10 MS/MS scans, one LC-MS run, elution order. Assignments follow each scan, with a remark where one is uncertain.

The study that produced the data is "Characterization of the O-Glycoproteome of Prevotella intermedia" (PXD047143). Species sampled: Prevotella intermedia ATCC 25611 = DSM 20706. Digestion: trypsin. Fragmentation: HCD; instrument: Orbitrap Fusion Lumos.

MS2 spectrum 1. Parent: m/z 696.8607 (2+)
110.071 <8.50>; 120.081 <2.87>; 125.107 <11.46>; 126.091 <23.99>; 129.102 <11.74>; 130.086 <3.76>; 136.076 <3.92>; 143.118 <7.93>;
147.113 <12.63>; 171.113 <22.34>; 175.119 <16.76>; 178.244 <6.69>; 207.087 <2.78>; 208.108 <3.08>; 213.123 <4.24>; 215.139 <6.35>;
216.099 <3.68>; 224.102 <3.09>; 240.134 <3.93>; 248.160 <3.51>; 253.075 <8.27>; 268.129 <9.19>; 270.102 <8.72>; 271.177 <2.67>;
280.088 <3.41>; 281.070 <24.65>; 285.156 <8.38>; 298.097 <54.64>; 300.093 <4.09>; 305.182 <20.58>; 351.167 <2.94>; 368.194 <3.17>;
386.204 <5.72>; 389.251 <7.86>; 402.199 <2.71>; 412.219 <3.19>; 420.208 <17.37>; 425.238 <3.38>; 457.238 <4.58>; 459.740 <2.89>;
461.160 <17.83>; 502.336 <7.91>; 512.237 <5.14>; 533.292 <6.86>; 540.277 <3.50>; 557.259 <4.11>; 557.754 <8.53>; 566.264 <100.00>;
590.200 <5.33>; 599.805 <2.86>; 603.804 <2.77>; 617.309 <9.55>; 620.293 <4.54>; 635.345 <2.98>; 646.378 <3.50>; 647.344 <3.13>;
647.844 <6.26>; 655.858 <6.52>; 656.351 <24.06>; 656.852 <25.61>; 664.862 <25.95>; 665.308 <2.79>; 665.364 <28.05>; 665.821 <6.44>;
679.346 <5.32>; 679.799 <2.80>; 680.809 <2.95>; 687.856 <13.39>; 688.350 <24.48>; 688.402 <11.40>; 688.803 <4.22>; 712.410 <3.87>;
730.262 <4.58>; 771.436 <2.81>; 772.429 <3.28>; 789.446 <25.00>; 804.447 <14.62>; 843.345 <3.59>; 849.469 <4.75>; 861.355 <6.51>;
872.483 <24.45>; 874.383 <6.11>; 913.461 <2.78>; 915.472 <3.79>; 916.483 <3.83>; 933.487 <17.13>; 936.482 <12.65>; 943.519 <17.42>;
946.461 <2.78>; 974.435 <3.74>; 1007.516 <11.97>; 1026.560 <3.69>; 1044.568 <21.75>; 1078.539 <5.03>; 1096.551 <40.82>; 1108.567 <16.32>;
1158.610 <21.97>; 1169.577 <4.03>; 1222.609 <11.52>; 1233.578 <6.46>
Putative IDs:
1. [Acetyl]-KNTAM[Oxidation]TGEITLR [probable, 85%]
2. K[Acetyl]NTAM[Oxidation]TGEITLR [outside chance, 5%]
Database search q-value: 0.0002; Taxon: Prevotella intermedia; Precursor neutral mass: 1391.707 Da
Fragment annotation for the first candidate:
* 665.364 = prec-CH4SO++ isotope
* 664.862 = prec-CH4SO++
* 789.446 = y7
* 688.350 = prec-NH3++
* 872.483 = y8-CH4SO
* 171.113 = b1
* 1158.610 = y11-CH4SO
* 1044.568 = y10-CH4SO
* 943.519 = y9-CH4SO
* 175.119 = y1
* 1108.567 = y10
* 687.856 = prec-H2O++
* 936.482 = y8
* 1007.516 = y9
* 1222.609 = y11
* 688.402 = y6
* 268.129 = b2-NH3
* 285.156 = b2
* 143.118 = a1
* 502.336 = y4
* 389.251 = y3
* 386.204 = b3
* 457.238 = b4
* 540.277 = b5-CH4SO
* 368.194 = b3-H2O
* 459.740 = y8-H2O++
* 771.436 = y7-H2O
* 271.177 = y2-NH3

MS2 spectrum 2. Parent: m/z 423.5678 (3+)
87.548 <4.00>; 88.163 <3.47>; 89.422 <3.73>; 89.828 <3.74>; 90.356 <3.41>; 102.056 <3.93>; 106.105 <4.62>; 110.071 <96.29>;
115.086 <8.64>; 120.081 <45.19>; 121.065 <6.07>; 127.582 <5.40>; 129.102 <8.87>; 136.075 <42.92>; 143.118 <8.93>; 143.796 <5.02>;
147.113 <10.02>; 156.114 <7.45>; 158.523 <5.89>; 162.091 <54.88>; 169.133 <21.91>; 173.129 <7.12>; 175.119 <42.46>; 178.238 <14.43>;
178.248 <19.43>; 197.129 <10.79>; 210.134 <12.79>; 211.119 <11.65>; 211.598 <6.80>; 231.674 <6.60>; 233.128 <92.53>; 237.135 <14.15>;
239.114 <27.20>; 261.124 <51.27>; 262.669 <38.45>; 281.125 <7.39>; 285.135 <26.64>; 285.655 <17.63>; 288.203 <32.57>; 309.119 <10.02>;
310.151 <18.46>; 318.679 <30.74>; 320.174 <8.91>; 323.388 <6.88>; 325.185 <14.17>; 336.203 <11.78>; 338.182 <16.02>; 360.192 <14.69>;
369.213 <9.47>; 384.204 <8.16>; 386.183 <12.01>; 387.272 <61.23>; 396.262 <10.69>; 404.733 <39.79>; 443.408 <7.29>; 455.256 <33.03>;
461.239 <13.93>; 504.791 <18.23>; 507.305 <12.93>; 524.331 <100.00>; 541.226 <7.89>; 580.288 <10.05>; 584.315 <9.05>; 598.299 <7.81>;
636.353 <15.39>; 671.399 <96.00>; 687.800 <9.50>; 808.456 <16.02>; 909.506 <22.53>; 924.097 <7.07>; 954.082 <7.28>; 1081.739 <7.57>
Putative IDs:
1. [Delta:H(2)C(2)]-YAVTHFHVLR [probable, 90%]
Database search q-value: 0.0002; Precursor neutral mass: 1267.682 Da
Fragment annotation:
* 524.331 = y4
* 110.071 = imm. H
* 671.399 = y5
* 233.128 = a2
* 387.272 = y3
* 162.091 = a1
* 261.124 = b2
* 120.081 = imm. F
* 136.075 = imm. Y
* 175.119 = y1
* 404.733 = y6++
* 262.669 = y4++
* 455.256 = y7++
* 288.203 = y2
* 239.114 = int. TH
* 285.135 = int. HF
* 909.506 = y7
* 504.791 = y8++
* 338.182 = int. VTH
* 808.456 = y6
* 360.192 = b3
* 237.135 = int. HV
* 461.239 = b4
* 507.305 = y4-NH3
* 386.183 = int. THF
* 336.203 = y5++
* 211.119 = int. TH-CO
* 580.288 = b5-H2O
* 320.174 = int. VTH-H2O
* 384.204 = int. FHV
* 598.299 = b5

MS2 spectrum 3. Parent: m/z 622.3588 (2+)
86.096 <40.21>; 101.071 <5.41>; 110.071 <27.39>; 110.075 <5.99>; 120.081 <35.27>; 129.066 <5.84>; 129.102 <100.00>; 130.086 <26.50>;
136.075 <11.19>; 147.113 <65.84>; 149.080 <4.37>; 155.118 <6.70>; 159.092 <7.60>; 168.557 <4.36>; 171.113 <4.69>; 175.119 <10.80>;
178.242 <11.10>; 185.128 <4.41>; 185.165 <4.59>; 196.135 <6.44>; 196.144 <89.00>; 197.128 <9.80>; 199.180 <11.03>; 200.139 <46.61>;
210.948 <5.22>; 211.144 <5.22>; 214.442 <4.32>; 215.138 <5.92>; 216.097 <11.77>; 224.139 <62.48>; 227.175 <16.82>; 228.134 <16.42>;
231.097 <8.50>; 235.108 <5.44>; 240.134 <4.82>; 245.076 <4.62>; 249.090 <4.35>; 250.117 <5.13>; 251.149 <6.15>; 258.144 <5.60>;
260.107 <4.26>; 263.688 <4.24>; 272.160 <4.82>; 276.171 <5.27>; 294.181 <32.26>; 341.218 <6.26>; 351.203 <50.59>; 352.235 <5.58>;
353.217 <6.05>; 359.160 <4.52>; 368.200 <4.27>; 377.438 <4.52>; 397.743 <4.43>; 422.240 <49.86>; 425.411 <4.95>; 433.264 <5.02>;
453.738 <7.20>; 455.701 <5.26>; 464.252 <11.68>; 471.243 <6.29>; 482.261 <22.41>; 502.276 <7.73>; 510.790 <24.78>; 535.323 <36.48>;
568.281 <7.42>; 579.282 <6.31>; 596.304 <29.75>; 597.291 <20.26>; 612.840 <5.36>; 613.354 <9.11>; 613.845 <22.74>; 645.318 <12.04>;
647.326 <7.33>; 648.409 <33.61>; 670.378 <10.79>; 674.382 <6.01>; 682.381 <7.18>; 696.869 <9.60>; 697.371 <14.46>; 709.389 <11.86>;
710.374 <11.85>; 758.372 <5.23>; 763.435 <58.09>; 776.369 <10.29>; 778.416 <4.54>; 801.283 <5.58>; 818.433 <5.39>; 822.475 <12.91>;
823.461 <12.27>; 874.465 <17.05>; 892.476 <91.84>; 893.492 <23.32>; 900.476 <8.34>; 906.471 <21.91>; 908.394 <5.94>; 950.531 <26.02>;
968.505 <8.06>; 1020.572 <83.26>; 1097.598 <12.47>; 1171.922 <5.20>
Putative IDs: unknown
Precursor neutral mass: 1242.703 Da

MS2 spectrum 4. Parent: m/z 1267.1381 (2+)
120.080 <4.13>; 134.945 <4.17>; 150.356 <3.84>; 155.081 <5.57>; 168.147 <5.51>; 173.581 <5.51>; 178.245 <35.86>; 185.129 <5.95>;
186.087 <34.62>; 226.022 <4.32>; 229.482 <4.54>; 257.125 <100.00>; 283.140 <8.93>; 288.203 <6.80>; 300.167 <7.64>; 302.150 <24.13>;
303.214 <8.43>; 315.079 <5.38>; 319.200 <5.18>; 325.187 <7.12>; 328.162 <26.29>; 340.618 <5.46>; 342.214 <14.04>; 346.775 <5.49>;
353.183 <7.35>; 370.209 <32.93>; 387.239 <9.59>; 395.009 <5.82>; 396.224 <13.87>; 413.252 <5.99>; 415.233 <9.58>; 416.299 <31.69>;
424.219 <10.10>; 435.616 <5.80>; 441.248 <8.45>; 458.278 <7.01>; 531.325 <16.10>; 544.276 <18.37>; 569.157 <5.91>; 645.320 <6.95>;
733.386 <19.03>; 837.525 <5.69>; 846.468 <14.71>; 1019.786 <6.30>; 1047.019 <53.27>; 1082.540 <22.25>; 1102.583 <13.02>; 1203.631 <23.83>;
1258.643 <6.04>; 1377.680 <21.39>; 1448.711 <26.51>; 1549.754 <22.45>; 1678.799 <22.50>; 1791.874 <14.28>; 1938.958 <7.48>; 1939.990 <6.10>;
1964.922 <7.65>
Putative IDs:
1. ANAIAPGFIDTAM[Carbamidomethyl]TQQLSDDIRK [uncertain, 55%]
2. ANAIAPGFID[Carbamidomethyl]TAMTQQLSDDIRK [outside chance, 20%]
Precursor neutral mass: 2532.262 Da
Fragment annotation for the first candidate:
* 257.125 = b3
* 1047.019 = y18++
* 186.087 = b2
* 370.209 = b4
* 416.299 = y3
* 302.150 = int. PGF
* 1203.631 = y10
* 1678.799 = y14
* 1082.540 = y19++
* 733.386 = y6
* 531.325 = y4
* 846.468 = y7
* 342.214 = a4
* 1102.583 = y9
* 424.219 = b5-NH3
* 415.233 = int. PGFI
* 441.248 = b5
* 303.214 = y2
* 1938.958 = y16
* 353.183 = b4-NH3
* 413.252 = a5
* 185.129 = int. AI
* 155.081 = int. PG
* 120.080 = imm. F

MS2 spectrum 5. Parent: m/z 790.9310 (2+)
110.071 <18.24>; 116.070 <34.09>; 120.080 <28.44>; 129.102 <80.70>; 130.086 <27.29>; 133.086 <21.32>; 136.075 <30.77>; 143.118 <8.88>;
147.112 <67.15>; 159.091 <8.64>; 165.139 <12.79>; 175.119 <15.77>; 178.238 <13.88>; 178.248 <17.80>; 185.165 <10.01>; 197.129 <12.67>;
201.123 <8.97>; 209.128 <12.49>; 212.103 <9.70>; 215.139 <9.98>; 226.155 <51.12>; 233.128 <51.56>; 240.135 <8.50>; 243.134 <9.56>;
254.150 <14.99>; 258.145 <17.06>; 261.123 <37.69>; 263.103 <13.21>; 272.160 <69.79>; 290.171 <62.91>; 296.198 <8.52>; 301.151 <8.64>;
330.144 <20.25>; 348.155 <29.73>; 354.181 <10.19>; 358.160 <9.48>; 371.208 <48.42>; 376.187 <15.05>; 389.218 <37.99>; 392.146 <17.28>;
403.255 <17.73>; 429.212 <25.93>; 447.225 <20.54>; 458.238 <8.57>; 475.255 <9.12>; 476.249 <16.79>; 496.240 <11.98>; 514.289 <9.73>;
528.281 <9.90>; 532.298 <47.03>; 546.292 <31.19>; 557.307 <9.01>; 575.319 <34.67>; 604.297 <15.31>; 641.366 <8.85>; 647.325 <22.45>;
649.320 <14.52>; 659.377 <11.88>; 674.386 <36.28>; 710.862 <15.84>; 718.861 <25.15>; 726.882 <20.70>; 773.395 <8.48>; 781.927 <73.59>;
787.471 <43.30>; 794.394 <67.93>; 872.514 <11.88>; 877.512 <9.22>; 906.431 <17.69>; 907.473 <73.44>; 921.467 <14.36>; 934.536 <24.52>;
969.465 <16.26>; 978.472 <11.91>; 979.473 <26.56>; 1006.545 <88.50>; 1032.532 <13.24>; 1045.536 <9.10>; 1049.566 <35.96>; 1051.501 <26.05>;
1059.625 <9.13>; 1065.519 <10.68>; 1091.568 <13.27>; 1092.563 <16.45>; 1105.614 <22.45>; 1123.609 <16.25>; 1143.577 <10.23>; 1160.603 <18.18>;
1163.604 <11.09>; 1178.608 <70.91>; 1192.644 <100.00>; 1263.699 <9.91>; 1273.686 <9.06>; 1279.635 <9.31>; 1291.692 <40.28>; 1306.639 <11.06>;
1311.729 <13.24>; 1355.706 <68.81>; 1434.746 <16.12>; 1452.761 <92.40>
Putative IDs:
1. KPYSVVLFDEIE[Methyl]K [probable, 90%]
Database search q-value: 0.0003; Precursor neutral mass: 1579.847 Da
Fragment annotation:
* 1192.644 = y10
* 1452.761 = y12
* 1006.545 = y8
* 129.102 = y1-H2O
* 781.927 = prec-H2O++
* 907.473 = y7
* 1178.608 = b10
* 272.160 = y2-H2O
* 1355.706 = y11
* 794.394 = y6
* 147.112 = y1
* 290.171 = y2
* 233.128 = int. PY-CO
* 226.155 = b2
* 371.208 = b3-H2O
* 532.298 = y4
* 787.471 = b7
* 1291.692 = b11
* 389.218 = b3
* 261.123 = int. PY
* 674.386 = b6
* 1049.566 = b9
* 575.319 = b5
* 546.292 = int. PYSVV
* 136.075 = imm. Y
* 348.155 = int. PYS
* 120.080 = imm. F
* 130.086 = y1-NH3
* 934.536 = b8
* 647.325 = y5
* 1105.614 = y9
* 726.882 = y12++
* 447.225 = int. PYSV
* 330.144 = int. PYS-H2O
* 1160.603 = b10-H2O
* 403.255 = y3
* 392.146 = int. FDE
* 476.249 = b4
* 1434.746 = b12
* 376.187 = int. LFD
* 1032.532 = b9-NH3
* 263.103 = int. FD
* 209.128 = b2-NH3
* 659.377 = int. PYSVVL
* 215.139 = int. EI-CO
* 1263.699 = a11
* 514.289 = y4-H2O
* 243.134 = int. EI
* 358.160 = int. DEI
* 475.255 = int. VLFD
* 1273.686 = b11-H2O
* 557.307 = b5-H2O
* 458.238 = b4-H2O

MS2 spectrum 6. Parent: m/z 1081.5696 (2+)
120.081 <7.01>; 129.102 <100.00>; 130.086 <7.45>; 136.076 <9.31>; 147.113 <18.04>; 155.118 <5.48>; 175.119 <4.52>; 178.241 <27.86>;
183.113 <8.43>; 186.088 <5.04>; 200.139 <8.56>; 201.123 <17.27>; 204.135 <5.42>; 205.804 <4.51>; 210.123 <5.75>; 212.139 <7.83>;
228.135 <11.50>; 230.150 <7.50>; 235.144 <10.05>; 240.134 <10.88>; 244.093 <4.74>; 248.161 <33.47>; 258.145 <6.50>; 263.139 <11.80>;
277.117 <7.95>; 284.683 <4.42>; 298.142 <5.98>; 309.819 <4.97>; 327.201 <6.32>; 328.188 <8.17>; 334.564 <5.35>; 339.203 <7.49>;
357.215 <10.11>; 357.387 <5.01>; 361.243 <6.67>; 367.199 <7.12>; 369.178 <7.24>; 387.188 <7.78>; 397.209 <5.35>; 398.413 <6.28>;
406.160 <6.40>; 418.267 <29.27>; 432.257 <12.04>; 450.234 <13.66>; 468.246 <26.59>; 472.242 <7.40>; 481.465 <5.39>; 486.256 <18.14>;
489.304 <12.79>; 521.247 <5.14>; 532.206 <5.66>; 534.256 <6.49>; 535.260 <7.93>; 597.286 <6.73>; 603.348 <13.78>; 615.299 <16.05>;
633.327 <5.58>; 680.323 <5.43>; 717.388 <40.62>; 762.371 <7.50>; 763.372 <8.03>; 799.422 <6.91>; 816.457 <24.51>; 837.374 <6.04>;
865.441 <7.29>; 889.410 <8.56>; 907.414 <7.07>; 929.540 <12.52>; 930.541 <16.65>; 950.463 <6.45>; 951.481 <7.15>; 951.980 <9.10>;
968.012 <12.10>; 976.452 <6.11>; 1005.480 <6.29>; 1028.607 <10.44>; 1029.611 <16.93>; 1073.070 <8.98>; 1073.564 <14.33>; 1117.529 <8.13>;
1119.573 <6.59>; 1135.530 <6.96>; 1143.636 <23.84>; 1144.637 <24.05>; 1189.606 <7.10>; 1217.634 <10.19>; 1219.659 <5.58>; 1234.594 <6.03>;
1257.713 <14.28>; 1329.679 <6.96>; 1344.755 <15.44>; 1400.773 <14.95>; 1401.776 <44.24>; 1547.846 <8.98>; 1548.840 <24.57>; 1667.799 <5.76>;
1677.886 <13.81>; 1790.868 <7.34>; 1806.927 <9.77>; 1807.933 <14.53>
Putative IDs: none found
Precursor neutral mass: 2161.125 Da

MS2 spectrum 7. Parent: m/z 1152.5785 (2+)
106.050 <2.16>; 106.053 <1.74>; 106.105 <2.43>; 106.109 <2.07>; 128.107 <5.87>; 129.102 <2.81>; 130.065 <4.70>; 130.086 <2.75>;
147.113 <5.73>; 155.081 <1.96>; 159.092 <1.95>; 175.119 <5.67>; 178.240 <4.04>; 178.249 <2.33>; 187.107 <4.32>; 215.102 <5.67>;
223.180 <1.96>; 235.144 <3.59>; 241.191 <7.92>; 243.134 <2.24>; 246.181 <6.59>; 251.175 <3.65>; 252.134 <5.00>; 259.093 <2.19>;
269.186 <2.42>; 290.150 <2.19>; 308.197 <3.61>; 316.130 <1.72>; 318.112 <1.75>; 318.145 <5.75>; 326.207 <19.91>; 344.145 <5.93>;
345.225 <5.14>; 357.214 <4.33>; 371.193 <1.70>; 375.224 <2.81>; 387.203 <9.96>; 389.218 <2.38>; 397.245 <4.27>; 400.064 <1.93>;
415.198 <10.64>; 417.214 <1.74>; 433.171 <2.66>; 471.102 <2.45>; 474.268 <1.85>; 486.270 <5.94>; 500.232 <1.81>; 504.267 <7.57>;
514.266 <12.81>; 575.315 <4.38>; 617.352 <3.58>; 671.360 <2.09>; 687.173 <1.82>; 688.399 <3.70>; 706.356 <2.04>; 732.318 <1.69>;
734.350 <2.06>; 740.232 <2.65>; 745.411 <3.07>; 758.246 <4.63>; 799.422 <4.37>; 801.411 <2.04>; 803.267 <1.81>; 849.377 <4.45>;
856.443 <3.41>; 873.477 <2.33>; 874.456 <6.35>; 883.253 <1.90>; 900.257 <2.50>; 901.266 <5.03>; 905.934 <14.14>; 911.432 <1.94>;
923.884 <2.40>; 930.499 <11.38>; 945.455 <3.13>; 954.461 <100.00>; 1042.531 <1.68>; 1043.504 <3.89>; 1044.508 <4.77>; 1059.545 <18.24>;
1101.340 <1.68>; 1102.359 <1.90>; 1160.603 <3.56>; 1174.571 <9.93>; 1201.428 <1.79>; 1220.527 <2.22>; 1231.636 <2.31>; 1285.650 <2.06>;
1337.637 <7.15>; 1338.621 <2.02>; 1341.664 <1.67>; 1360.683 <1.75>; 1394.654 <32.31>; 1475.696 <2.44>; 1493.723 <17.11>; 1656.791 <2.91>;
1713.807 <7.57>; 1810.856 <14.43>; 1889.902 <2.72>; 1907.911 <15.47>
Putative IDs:
1. [Acetyl]-LIGAPPGYVGYDEGGQLTEAVR [probable, 85%]
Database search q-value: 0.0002; Taxon: Prevotella intermedia; Precursor neutral mass: 2303.142 Da
Fragment annotation:
* 954.461 = y18++
* 1394.654 = y13
* 326.207 = b3
* 1059.545 = y10
* 1493.723 = y14
* 1907.911 = y18
* 1810.856 = y17
* 905.934 = y17++
* 514.266 = int. PPGYV
* 930.499 = y9
* 415.198 = int. PPGY
* 1174.571 = y11
* 241.191 = a2
* 1713.807 = y16
* 1337.637 = y12
* 128.107 = a1
* 318.145 = int. PGY
* 175.119 = y1
* 345.225 = y3
* 252.134 = int. PPG
* 575.315 = y5
* 397.245 = b4
* 688.399 = y6
* 251.175 = b2-H2O
* 308.197 = b3-H2O
* 945.455 = y18-H2O++
* 1656.791 = y15
* 1889.902 = y18-H2O
* 269.186 = b2
* 873.477 = y8
* 155.081 = int. PG
* 474.268 = y4
* 417.214 = int. PGYV

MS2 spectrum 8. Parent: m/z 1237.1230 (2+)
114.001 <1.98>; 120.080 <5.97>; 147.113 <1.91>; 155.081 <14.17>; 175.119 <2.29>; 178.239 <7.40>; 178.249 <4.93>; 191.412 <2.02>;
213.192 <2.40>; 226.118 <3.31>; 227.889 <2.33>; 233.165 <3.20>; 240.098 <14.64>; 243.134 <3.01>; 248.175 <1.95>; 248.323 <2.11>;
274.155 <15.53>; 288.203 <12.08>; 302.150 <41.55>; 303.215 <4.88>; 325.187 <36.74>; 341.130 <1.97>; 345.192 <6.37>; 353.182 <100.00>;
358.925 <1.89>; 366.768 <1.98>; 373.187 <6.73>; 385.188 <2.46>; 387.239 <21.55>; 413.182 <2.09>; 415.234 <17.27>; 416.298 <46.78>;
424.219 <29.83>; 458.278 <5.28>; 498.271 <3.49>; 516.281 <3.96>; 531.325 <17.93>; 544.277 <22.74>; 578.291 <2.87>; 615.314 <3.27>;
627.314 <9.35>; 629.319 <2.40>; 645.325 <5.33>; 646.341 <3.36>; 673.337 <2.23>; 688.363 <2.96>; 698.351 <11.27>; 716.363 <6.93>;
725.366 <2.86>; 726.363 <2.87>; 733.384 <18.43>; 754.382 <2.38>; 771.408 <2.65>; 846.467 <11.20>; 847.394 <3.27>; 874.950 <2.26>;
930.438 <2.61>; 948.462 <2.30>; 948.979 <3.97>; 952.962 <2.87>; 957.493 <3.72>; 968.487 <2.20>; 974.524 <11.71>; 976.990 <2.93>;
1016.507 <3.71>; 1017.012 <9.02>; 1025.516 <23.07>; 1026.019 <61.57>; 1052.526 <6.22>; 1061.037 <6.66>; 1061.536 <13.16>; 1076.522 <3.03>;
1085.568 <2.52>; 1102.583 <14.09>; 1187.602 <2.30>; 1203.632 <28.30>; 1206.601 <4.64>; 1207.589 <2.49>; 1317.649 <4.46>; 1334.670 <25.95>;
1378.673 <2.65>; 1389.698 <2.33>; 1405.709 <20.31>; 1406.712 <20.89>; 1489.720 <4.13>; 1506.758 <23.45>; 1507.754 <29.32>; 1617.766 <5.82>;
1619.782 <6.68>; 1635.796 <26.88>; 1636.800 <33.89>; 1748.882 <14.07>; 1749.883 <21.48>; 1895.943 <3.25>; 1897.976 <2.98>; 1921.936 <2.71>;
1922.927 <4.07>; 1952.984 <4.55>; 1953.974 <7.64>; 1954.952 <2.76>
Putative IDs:
1. AN[Ammonia-loss]AIAPGFIETAMTQQLSDDIRK [favoured, 70%]
Precursor neutral mass: 2472.231 Da
Fragment annotation:
* 353.182 = b4
* 416.298 = y3
* 302.150 = int. PGF
* 325.187 = a4
* 1636.800 = y14 isotope
* 424.219 = b5
* 1507.754 = y13 isotope
* 1203.632 = y10
* 1635.796 = y14
* 1334.670 = y11
* 1506.758 = y13
* 1025.516 = y18++
* 544.277 = int. PGFIE
* 1749.883 = y15 isotope
* 1406.712 = y12 isotope
* 1405.709 = y12
* 733.384 = y6
* 531.325 = y4
* 415.234 = int. PGFI
* 240.098 = b3
* 155.081 = int. PG
* 1102.583 = y9
* 1748.882 = y15
* 1061.536 = y19++ isotope
* 974.524 = y8
* 846.467 = y7
* 1017.012 = y18-NH3++
* 1953.974 = y17 isotope
* 716.363 = y6-NH3
* 373.187 = int. APGF
* 1061.037 = y19++
* 1052.526 = y19-NH3++
* 120.080 = imm. F
* 645.325 = int. PGFIET
* 303.215 = y2
* 1952.984 = y17
* 1317.649 = y11-NH3
* 1489.720 = y13-NH3
* 957.493 = y8-NH3
* 1016.507 = y18-H2O++
* 226.118 = int. APG
* 1895.943 = y16
* 243.134 = int. IE
* 976.990 = y17++
* 578.291 = b7
* 725.366 = b8
* 1085.568 = y9-NH3
* 629.319 = y5-NH3
* 874.950 = y15++
* 147.113 = y1

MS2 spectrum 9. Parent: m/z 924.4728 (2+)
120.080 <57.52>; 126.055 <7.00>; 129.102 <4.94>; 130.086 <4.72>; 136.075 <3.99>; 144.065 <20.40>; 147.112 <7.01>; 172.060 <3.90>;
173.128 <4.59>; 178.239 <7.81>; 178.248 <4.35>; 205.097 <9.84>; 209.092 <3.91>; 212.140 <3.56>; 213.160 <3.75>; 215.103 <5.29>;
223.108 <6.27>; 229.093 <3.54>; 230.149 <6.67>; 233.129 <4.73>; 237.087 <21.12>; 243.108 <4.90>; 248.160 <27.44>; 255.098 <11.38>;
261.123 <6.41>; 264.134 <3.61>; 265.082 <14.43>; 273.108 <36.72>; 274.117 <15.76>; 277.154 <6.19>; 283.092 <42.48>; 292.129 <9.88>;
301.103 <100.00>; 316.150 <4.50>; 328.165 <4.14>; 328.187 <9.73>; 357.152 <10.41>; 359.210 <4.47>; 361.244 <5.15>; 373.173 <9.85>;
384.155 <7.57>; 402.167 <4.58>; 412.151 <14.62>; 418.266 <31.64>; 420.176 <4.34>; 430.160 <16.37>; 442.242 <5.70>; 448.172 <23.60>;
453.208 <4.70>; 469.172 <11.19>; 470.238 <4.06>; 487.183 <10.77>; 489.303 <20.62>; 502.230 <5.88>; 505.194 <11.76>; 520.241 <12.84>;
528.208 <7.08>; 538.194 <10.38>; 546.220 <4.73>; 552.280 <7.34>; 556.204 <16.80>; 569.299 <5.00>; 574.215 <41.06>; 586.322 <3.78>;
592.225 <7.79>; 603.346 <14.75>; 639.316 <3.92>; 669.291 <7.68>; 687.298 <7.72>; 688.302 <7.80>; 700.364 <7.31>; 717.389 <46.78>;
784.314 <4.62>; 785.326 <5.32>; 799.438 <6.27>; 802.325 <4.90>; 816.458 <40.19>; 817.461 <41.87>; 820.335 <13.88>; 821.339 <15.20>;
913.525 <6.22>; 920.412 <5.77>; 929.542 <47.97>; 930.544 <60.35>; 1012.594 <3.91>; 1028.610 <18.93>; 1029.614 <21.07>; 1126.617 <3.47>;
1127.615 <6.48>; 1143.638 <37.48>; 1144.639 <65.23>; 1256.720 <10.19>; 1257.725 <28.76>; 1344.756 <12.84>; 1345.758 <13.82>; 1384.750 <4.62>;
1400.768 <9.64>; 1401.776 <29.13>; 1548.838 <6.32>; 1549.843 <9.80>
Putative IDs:
1. [Acetyl]-EEFGSIDVLVNNAGITK [probable, 85%]
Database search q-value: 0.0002; Taxon: Prevotella intermedia; Precursor neutral mass: 1846.931 Da
Fragment annotation:
* 301.103 = b2
* 120.080 = imm. F
* 929.542 = y9
* 717.389 = y7
* 283.092 = b2-H2O
* 817.461 = y8 isotope
* 574.215 = b5-H2O
* 816.458 = y8
* 1143.638 = y11
* 273.108 = a2
* 418.266 = y4
* 248.160 = y2
* 448.172 = b3
* 1029.614 = y10 isotope
* 489.303 = y5
* 144.065 = a1
* 1028.610 = y10
* 430.160 = b3-H2O
* 274.117 = int. FGS-H2O
* 603.346 = y6
* 820.335 = b7
* 505.194 = b4
* 487.183 = b4-H2O
* 357.152 = int. NNAG
* 1256.720 = y12
* 292.129 = int. FGS
* 373.173 = int. GSID
* 205.097 = int. FG
* 328.187 = int. IDV
* 1400.768 = y14
* 592.225 = b5
* 687.298 = b6-H2O
* 700.364 = y7-NH3
* 147.112 = y1
* 230.149 = y2-H2O
* 799.438 = y8-NH3
* 215.103 = int. DV
* 361.244 = y3
* 129.102 = y1-H2O
* 243.108 = int. NAG
* 802.325 = b7-H2O
* 130.086 = y1-NH3
* 316.150 = int. SID
* 420.176 = a3
* 172.060 = b1
* 586.322 = y6-NH3
* 213.160 = int. VL
* 229.093 = int. NN
* 1126.617 = y11-NH3

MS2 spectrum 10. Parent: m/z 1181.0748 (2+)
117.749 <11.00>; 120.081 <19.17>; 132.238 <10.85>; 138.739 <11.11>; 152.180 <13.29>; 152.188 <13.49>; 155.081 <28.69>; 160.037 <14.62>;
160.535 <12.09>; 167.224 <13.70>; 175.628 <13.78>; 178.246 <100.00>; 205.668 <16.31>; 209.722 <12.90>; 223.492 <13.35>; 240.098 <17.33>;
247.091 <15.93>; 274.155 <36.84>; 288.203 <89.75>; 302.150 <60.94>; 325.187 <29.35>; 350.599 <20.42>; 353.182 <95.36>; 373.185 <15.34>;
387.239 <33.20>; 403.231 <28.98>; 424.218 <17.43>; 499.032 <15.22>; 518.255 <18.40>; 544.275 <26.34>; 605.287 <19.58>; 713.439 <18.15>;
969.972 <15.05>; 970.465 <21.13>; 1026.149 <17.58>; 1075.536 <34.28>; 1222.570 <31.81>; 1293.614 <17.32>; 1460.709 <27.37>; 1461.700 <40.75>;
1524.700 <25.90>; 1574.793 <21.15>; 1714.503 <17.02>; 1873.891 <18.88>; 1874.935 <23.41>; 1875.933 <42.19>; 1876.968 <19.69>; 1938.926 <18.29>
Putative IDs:
1. AN[Ammonia-loss]AIAPGFIETAM[Oxidation]TQQLSDDIR [uncertain, 40%]
Precursor neutral mass: 2360.135 Da
Fragment annotation:
* 353.182 = b4
* 288.203 = y2
* 302.150 = int. PGF
* 1075.536 = y9
* 1222.570 = y10
* 325.187 = a4
* 403.231 = y3
* 544.275 = int. PGFIE
* 605.287 = y5
* 120.081 = imm. F
* 518.255 = y4
* 424.218 = b5
* 240.098 = b3
* 1293.614 = y11
* 373.185 = int. APGF